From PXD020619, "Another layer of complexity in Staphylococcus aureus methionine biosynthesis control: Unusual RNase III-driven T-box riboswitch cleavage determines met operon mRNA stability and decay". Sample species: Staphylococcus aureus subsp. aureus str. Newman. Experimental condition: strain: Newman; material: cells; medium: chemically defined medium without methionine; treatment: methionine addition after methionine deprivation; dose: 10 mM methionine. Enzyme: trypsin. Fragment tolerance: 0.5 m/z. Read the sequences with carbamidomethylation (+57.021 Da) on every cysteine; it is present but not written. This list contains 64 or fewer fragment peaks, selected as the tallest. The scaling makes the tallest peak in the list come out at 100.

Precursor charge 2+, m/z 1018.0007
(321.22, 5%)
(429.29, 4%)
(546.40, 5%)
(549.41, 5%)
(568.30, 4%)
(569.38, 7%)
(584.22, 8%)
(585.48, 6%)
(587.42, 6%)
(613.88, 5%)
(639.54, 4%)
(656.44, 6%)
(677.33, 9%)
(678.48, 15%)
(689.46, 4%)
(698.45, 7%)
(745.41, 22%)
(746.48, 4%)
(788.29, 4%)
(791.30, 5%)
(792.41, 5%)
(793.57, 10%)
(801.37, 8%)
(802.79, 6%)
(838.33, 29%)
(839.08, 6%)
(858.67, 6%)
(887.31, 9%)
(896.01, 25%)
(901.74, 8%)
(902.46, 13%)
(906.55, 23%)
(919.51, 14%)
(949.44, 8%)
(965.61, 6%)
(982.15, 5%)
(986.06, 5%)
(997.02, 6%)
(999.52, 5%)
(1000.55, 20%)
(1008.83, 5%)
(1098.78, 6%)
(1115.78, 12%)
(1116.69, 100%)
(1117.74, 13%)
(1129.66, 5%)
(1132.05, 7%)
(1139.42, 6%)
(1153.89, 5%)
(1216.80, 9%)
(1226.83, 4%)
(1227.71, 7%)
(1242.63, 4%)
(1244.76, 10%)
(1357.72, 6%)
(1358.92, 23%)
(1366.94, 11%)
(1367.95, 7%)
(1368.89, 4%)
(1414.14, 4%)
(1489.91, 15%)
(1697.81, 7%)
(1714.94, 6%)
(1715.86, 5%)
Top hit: LMDADMNQPILDELDK(+8.01)R(+10.01) (confident)
Mods: a heavy SILAC label on K16 and a heavy SILAC label on R17 | Monoisotopic mass: 2033.9881 Da | Matched intensity: 64% | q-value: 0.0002 | Source protein: Coenzyme A disulfide reductase (cdr, A6QFI1) | Organism: Staphylococcus aureus | Measured neutral mass: 2033.987 Da
What each peak is:
(321.22, 5%) y2
(429.29, 4%) n/a
(546.40, 5%) b5
(549.41, 5%) y4
(568.30, 4%) n/a
(569.38, 7%) n/a
(584.22, 8%) n/a
(585.48, 6%) n/a
(587.42, 6%) n/a
(613.88, 5%) n/a
(639.54, 4%) n/a
(656.44, 6%) n/a
(677.33, 9%) b6
(678.48, 15%) y5
(689.46, 4%) n/a
(698.45, 7%) n/a
(745.41, 22%) y12(2+)
(746.48, 4%) n/a
(788.29, 4%) n/a
(791.30, 5%) b7
(792.41, 5%) n/a
(793.57, 10%) y6
(801.37, 8%) n/a
(802.79, 6%) n/a
(838.33, 29%) y14(2+)
(839.08, 6%) n/a
(858.67, 6%) n/a
(887.31, 9%) y15-H2O(2+)
(896.01, 25%) y15(2+)
(901.74, 8%) n/a
(902.46, 13%) b8-NH3
(906.55, 23%) y7
(919.51, 14%) b8
(949.44, 8%) n/a
(965.61, 6%) n/a
(982.15, 5%) n/a
(986.06, 5%) n/a
(997.02, 6%) n/a
(999.52, 5%) b9-NH3
(1000.55, 20%) n/a
(1008.83, 5%) n/a
(1098.78, 6%) y9-H2O
(1115.78, 12%) n/a
(1116.69, 100%) y9
(1117.74, 13%) y9 isotope
(1129.66, 5%) b10
(1132.05, 7%) n/a
(1139.42, 6%) n/a
(1153.89, 5%) n/a
(1216.80, 9%) n/a
(1226.83, 4%) y10-H2O
(1227.71, 7%) y10-NH3
(1242.63, 4%) b11
(1244.76, 10%) y10
(1357.72, 6%) b12
(1358.92, 23%) y11
(1366.94, 11%) n/a
(1367.95, 7%) n/a
(1368.89, 4%) n/a
(1414.14, 4%) n/a
(1489.91, 15%) y12
(1697.81, 7%) b15-NH3
(1714.94, 6%) b15
(1715.86, 5%) b15 isotope